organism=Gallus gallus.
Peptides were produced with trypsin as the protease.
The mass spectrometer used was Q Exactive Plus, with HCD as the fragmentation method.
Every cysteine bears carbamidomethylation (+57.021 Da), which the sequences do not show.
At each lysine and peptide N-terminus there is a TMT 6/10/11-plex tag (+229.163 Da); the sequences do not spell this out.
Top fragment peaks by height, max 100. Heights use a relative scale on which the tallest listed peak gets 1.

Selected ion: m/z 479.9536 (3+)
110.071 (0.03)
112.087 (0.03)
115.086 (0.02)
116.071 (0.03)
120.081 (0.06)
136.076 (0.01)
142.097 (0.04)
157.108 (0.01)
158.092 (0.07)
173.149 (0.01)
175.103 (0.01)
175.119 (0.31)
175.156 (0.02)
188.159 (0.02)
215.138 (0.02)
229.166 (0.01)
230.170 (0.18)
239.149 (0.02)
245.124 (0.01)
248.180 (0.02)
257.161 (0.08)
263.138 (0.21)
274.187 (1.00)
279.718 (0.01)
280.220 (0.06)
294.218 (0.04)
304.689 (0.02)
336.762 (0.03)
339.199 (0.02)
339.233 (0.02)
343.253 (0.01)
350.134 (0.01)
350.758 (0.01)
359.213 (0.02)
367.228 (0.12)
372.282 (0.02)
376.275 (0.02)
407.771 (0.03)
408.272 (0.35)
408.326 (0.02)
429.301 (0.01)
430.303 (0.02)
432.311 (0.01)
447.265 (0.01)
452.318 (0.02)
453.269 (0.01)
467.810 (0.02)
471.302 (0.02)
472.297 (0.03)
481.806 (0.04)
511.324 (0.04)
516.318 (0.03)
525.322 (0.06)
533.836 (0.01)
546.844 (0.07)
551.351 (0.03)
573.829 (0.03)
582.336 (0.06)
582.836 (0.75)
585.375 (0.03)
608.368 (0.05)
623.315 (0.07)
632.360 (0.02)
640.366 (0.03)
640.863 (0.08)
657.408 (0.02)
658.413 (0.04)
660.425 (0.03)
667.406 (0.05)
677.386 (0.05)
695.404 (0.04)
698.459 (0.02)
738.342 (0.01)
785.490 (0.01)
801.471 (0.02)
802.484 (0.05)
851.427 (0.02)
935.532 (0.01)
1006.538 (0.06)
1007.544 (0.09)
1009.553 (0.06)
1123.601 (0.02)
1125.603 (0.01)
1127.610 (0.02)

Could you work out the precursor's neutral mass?
Multiplying (m/z − 1.00728) by 3 gives a neutral mass of 1436.839 Da.

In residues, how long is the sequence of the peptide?
Peptide length = 8 residues.

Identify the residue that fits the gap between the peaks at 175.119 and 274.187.
It works out to 99.068, which fits valine (V) (residue mass 99.068).

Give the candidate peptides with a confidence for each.
KLDFSDVR - 99%

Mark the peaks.
112.087 (immonium R-NH3), 120.081 (immonium F), 157.108 (y1-H2O), 158.092 (y1-NH3), 175.119 (y1), 230.170 (cleaved tag), 257.161 (y2-NH3), 274.187 (y2), 294.218 (b1++), 350.134 (internal-DFS), 350.758 (b2++), 408.272 (b3++), 481.806 (b4++), 516.318 (b5-H2O++), 525.322 (b5++), 573.829 (b6-H2O++), 582.836 (b6++), 623.315 (y5), 738.342 (y6), 851.427 (y7)

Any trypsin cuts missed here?
1; cleavage was missed after K1.

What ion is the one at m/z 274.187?
The annotation at m/z 274.187 is y2, which stands for the last 2 residues (VR), charge 1+.